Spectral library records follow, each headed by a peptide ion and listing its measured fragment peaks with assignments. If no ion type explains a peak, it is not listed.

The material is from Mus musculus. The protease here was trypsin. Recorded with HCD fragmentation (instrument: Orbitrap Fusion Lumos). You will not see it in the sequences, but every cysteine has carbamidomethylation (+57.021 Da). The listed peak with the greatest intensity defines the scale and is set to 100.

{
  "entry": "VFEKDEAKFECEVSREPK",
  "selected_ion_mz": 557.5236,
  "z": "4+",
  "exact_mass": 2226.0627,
  "ms2": [[710.007, 100, "y17^3+"], [661.978, 57, "b16^3+"], [219.149, 48, "a2"], [862.396, 47, "y14^2+"], [244.165, 47, "y2"], [640.795, 44, "y10^2+"], [660.980, 40, "y16^3+"], [617.968, 37, "y15^3+"], [532.753, 24, "y17^4+"], [926.444, 23, "y15^2+"], [533.007, 21, "y17^4+ isotope"], [616.337, 20, "y5"], [247.144, 18, "b2"], [804.873, 17, "y13^2+"], [618.963, 16, "b15^3+"], [748.346, 12, "b6"], [740.367, 11, "y12^2+"], [567.263, 11, "y9^2+"], [612.294, 11, "b10^2+"], [494.246, 11, "y12^3+ isotope"], [493.913, 10, "y12^3+"], [249.124, 10, "int. FE-CO"], [715.408, 10, "y6"], [277.119, 10, "int. FE"], [704.842, 10, "y11^2+"], [502.742, 9, "y8^2+"], [1004.477, 9, "y8"], [819.382, 8, "b7"], [226.154, 7, "y2-H2O"], [844.447, 7, "y7"], [200.139, 7, "int. AK"], [358.208, 6, "y6^2+"], [536.920, 5, "y13^3+"]]
}
Confidence: 99%

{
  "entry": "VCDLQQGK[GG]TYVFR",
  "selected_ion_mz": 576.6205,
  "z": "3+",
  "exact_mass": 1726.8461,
  "ms2": [[685.364, 100, "y5"], [984.509, 73, "y7"], [584.308, 59, "y4"], [1112.572, 47, "y8"], [322.184, 28, "y2"], [375.131, 26, "b3"], [814.891, 24, "y12^2+"], [260.104, 21, "b2"], [421.253, 20, "y3"], [612.309, 20, "y9-NH3^2+"], [175.118, 20, "y1"], [389.147, 19, "int. CDL"], [611.808, 19, "y9-H2O^2+"], [1240.631, 17, "y9"], [735.373, 15, "y11^2+ isotope"], [734.873, 15, "y11^2+"], [806.381, 11, "y12-NH3^2+"], [547.787, 11, "y8-H2O^2+"], [677.358, 11, "y10^2+"], [232.110, 11, "a2"], [1095.554, 11, "y8-NH3"], [517.204, 11, "int. CDLQ"]]
}
Confidence: 99%

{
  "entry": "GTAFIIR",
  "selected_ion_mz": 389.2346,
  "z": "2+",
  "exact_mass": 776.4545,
  "ms2": [[619.392, 100, "y5"], [548.353, 90, "y4"], [401.286, 83, "y3"], [175.118, 38, "y1"], [288.202, 37, "y2"], [131.081, 32, "a2"], [141.066, 31, "b2-H2O"], [212.103, 29, "b3-H2O"], [159.076, 23, "b2"], [120.081, 21, "immonium F"], [271.176, 21, "y2-NH3"], [191.118, 21, "int. AF-CO"], [86.096, 13, "immonium L/I"], [219.113, 12, "int. AF"], [332.196, 10, "int. AFI"], [261.159, 7, "int. FI"], [233.164, 7, "int. FI-CO"], [145.097, 6, "int. TA-CO"], [384.260, 6, "y3-NH3"], [199.180, 5, "int. II-CO"], [380.228, 4, "p-H2O^2+"], [227.175, 4, "int. II"], [173.092, 4, "int. TA"], [158.092, 3, "y1-NH3"], [274.681, 3, "y4^2+"], [531.327, 3, "y4-NH3"], [602.368, 3, "y5-NH3"], [230.114, 2, "b3"]]
}
Confidence: 99%